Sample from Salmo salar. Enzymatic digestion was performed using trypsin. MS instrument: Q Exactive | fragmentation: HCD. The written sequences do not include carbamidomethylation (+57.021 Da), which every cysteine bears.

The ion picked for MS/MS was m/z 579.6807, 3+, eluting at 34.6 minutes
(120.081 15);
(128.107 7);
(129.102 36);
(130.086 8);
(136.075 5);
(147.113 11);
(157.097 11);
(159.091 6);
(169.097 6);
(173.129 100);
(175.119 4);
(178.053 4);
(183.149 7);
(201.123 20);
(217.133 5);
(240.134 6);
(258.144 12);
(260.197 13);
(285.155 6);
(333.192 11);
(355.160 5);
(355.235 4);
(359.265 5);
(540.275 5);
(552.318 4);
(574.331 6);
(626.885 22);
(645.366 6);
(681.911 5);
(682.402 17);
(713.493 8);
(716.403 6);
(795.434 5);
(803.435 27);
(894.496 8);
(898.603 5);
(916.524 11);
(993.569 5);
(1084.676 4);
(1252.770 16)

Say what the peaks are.
y1 +K (147.113); y2 +L (260.197); y3 +V (359.265); y7 (713.493); y9 +GK (898.603); y11 +AD (1084.676); y13 +PA (1252.770); y13^2 (626.885); b2 +TV (201.123); b3 +G (258.144); y1-18 (129.102); y1-17 (130.086); y14-18^2 (681.911); y14-17^2 (682.402); b3-18 (240.134); a2 (173.129); VG internal (157.097); PA internal (169.097); GVQ internal (285.155); PAAD internal (355.160); GVVV internal (355.235); PAADGK internal (540.275)

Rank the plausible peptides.
TVGVQPAADGKGVVVVLK
Certainty: 99%

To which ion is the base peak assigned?
Assignment for m/z 173.129: a2, i.e. the first 2 residues (TV), charge 1+, minus CO.

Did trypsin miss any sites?
Missed after K11; count 1.

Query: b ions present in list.
b2 and b3.

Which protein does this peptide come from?
Large ribosomal subunit protein eL28 (rl28, A0A1S3KLN2), residues 90 to 107; the same sequence is also encoded elsewhere (other genes: 2).